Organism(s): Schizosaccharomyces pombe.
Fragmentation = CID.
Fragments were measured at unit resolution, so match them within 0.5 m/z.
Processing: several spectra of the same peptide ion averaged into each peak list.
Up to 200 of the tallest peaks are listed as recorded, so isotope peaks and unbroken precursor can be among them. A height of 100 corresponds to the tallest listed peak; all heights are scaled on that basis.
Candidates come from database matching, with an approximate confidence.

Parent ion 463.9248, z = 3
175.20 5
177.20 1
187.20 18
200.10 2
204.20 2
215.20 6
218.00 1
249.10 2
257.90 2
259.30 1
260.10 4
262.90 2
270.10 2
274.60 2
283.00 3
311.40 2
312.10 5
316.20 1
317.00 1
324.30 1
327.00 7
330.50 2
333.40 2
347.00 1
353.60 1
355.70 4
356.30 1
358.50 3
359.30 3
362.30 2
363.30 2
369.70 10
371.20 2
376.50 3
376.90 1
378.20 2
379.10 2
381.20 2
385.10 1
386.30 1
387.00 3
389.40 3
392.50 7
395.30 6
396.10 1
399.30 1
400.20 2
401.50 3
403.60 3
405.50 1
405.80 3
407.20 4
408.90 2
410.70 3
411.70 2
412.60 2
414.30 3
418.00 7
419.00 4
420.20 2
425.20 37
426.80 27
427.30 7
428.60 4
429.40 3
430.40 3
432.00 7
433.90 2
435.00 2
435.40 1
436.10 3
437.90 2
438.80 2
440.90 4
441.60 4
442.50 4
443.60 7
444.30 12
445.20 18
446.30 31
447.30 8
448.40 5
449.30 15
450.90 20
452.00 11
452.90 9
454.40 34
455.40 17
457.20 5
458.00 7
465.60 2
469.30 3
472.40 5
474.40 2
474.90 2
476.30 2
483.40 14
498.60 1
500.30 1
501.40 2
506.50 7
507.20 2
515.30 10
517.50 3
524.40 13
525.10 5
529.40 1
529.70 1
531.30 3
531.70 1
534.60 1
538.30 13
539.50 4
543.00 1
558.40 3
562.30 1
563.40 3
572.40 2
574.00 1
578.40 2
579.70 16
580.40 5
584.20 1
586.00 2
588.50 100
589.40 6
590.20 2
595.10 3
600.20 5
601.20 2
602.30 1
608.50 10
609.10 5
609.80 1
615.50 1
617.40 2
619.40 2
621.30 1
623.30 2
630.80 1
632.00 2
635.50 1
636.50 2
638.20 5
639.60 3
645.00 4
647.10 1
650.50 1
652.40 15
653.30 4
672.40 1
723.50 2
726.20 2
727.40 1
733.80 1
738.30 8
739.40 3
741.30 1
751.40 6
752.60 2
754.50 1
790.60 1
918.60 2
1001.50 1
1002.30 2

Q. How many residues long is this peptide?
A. Residues: 11.

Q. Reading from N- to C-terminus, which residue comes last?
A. Arginine [R].

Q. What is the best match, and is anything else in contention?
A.
1) TLKEEHNIIHR, 0.99

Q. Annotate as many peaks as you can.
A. a2 = 187.20 | b2 = 215.20 | y2 = 312.10 | b6(2+) = 369.70 | y3 = 425.20 | b7(2+) = 426.80 | a4 = 444.30 | y7-18(2+) = 450.90 | b4-18 = 454.40 | b8(2+) = 483.40 | y8-18(2+) = 515.30 | y8(2+) = 524.40 | y4 = 538.30 | y9(2+) = 588.50 | b10(2+) = 608.50 | y5 = 652.40 | y5 M+1 = 653.30 | b6 = 738.30 | b6 M+1 = 739.40

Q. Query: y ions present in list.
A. y2, y3, y4, y5, y8 and y9.

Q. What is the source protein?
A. Protein kinase wis1 (wis1, P33886), residues 430 to 440.

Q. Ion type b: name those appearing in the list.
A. b2, b6, b7, b8 and b10.

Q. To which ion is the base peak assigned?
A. The signal at m/z 588.50 corresponds to y9(2+), namely the last 9 residues (KEEHNIIHR), charge 2+.